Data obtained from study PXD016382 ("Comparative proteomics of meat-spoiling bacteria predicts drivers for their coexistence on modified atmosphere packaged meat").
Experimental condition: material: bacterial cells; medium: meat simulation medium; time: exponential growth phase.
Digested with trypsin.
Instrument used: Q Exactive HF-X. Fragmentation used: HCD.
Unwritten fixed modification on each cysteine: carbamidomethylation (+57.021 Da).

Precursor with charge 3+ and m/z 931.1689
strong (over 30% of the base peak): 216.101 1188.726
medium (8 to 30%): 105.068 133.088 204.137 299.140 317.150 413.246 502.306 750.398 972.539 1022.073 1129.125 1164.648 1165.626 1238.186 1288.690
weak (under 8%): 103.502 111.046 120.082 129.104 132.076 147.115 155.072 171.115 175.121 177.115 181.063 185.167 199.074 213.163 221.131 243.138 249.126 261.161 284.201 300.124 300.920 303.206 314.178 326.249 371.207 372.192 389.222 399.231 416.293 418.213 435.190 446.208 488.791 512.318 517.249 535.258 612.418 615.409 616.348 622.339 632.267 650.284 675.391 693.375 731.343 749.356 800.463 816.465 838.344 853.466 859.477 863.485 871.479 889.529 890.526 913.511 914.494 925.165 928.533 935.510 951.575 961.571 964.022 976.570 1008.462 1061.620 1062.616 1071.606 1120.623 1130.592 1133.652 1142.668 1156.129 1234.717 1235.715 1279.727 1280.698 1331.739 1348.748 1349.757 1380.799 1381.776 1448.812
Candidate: SQTFADVVGQQHITHTLQNAILQNK
Probability correct: 99%
Modified residues: none
Bond coverage: 14 of 24
Neutral mass: 2790.485 Da
Order taken from the database: S1-Q2, G9-T14, T16-L17, Q18-I21
Peaks accounted for: 120.082: imm F, 129.104: y1-H2O, 147.115: y1, 199.074: b2-NH3, 216.101: b2, 261.161: y2, 299.140: b3-H2O, 300.124: b3-NH3, 314.178: DVV internal, 317.150: b3, 371.207: y3-H2O, 372.192: y3-NH3, 389.222: y3, 435.190: TFAD internal, 446.208: b4-H2O, 502.306: y4, 517.249: b5-H2O, 535.258: b5, 650.284: b6, 731.343: b7-H2O, 749.356: b7, 871.479: y15-NH3^2+, 925.165: precursor-H2O^3+, 928.533: y8, 935.510: y16-NH3^2+, 964.022: y17-NH3^2+, 972.539: y17^2+, 1022.073: y18^2+, 1071.606: y19^2+, 1129.125: y20^2+, 1142.668: y10, 1156.129: y21-NH3^2+, 1164.648: y21^2+, 1238.186: y22^2+, 1279.727: y11, 1288.690: y23^2+
Likely also present: VAIEVNTATANYPVLVGK (2+), giving 171.115: b2, 204.137: y2, 284.201: b3, 303.206: y3, 413.246: b4, 416.293: y4, 512.318: b5, 612.418: y6, 889.529: y8, 1061.620: y10